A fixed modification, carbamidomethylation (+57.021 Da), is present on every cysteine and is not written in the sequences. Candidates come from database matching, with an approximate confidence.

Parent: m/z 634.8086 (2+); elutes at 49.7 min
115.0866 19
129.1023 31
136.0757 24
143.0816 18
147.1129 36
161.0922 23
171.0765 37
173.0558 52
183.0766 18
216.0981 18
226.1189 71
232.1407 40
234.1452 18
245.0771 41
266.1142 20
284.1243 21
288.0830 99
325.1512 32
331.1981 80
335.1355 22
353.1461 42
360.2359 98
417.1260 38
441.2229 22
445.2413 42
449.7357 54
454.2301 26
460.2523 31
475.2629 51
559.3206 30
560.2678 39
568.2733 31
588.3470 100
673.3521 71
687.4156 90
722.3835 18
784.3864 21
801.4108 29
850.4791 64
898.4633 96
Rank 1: (-17.03)-QATSPQLDNPSK
How sure: 99%
Other contenders: n/a
Modifications: cyclisation to pyroglutamate on the N-terminus; Theoretical neutral mass: 1267.6044 Da; Matched intensity: 41%; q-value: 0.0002; From protein: Lipoprotein (HMPREF0397_1998, D5RFL3); Position in protein: 136-147; Protein's organism: Fusobacterium nucleatum
Peak assignments:
129.1023 y1-H2O
147.1129 y1
183.0766 b2
234.1452 y2
266.1142 b3-H2O
284.1243 b3
331.1981 y3
353.1461 b4-H2O
441.2229 y8-NH3++
445.2413 y4
449.7357 y8++
454.2301 int(PQLD)
560.2678 y5
568.2733 int(PQLDN)
673.3521 y6
784.3864 y7-NH3
801.4108 y7
898.4633 y8

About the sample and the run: Source species: Fusobacterium nucleatum subsp. nucleatum ATCC 23726. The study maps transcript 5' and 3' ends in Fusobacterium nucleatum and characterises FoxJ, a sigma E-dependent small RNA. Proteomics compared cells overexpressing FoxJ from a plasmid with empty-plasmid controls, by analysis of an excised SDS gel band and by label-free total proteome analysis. Experimental condition: strain: ATCC 23726; material: cells; genome: NZ_CP028109.1. Peptides were generated by digestion with trypsin. The mass spectrometer used was Orbitrap Fusion, with HCD as the fragmentation method.